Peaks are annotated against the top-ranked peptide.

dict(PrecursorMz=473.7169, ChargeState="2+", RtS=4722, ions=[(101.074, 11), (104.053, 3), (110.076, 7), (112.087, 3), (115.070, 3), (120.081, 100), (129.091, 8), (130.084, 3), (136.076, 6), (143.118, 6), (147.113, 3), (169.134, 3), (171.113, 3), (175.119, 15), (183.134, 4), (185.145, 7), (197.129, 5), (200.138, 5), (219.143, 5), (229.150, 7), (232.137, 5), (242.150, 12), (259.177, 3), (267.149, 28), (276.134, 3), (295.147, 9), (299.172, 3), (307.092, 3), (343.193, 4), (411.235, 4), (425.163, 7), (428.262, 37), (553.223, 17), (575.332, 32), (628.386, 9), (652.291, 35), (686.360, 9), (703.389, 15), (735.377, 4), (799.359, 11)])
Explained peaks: 175.12 (y1 +R), 425.16 (y3 +TC(+45.99)), 553.22 (y4 +Q), 652.29 (y5 +V), 799.36 (y6 +F), 295.15 (b2 +FF), 307.09 (y2-NH3), 267.15 (a2), 112.09 (imm. R-NH3), 120.08 (imm. F)
Proposed sequence: FFVQTC(+45.99)R - near certain
PTMs: methylthio (MMTS) blocking on C6
Chemical formula: C42H63N11O10S2
Monoisotopic mass: 945.4201 Da
Explained intensity: 50%
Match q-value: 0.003
Neutral mass: 945.419 Da
Order taken from the database: T5-C6

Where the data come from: Material from Gallus gallus was analysed. Experimental condition: strain: specific-pathogen-free White Leghorn; material: spleen; time: 4 days post-infection. The enzyme used for digestion was trypsin. Source instrument: Q Exactive.